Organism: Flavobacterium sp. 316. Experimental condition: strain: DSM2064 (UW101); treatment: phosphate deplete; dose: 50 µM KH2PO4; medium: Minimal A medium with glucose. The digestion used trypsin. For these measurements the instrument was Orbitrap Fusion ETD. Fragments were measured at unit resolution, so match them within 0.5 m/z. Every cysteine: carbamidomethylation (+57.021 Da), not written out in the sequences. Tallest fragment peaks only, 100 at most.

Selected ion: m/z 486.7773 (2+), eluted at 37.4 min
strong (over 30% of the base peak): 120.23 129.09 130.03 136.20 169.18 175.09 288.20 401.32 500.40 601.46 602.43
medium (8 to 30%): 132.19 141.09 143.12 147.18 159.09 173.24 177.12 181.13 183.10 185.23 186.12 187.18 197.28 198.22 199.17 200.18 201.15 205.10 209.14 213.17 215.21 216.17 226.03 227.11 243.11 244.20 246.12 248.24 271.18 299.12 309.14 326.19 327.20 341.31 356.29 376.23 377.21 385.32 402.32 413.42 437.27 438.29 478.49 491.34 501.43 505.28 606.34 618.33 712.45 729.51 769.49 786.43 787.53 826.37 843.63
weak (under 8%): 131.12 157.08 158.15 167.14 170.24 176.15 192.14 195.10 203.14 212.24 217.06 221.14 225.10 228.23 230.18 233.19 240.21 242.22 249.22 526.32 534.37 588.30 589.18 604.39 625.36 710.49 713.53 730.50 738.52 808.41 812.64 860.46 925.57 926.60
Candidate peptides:
- EGGQTVIIR, 0.99
Modified residues: none; Chemical formula: C41H73N13O14; Theoretical neutral mass: 971.5400 Da; Precursor mass error: +0.1 ppm; Intensity explained: 42%; Bonds covered: 8 of 8; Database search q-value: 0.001; Residues whose order the peaks leave open: none
Fragment ions: [(157.08, "y1-H2O"), (159.09, "a2"), (169.18, "b2-H2O"), (175.09, "y1"), (187.18, "b2"), (226.03, "b3-H2O"), (271.18, "y2-NH3"), (288.20, "y2"), (401.32, "y3"), (402.32, "y3 13C"), (500.40, "y4"), (501.43, "y4 13C"), (601.46, "y5"), (602.43, "y5 13C"), (712.45, "y6-NH3"), (713.53, "y6-NH3 13C"), (729.51, "y6"), (769.49, "y7-NH3"), (786.43, "y7"), (787.53, "y7 13C"), (843.63, "y8")]